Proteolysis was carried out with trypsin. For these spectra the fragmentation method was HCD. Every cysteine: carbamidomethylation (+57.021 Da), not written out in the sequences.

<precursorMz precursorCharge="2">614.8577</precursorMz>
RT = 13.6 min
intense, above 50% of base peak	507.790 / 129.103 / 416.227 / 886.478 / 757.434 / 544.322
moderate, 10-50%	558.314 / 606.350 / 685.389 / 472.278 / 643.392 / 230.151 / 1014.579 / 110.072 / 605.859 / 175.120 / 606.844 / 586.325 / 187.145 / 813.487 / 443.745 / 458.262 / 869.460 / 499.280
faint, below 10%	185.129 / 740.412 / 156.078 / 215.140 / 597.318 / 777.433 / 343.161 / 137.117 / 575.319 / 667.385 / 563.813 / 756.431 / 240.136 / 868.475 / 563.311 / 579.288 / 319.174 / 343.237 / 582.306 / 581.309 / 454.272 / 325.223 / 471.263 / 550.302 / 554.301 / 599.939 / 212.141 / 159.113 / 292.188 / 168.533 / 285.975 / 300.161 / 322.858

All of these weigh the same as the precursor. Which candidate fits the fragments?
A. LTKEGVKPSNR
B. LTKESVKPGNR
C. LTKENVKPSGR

C fits best. Compare the matched b and y ions: 10 for A, 10 for B and 17 for C.

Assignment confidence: 99%
Interpreted peaks: 175.120 y1, 187.145 a2, 212.141 internal TK-18, 215.140 b2, 230.151 internal TK, 319.174 y3, 325.223 b3-18, 343.161 internal ENV, 343.237 b3, 416.227 y4, 443.745 y8^2, 454.272 b4-18, 472.278 b4, 507.790 y9^2, 544.322 y5, 558.314 y10^2, 586.325 b5, 643.392 y6, 667.385 b6-18, 685.389 b6, 740.412 y7-17, 757.434 y7, 813.487 b7, 868.475 y8-18, 886.478 y8, 1014.579 y9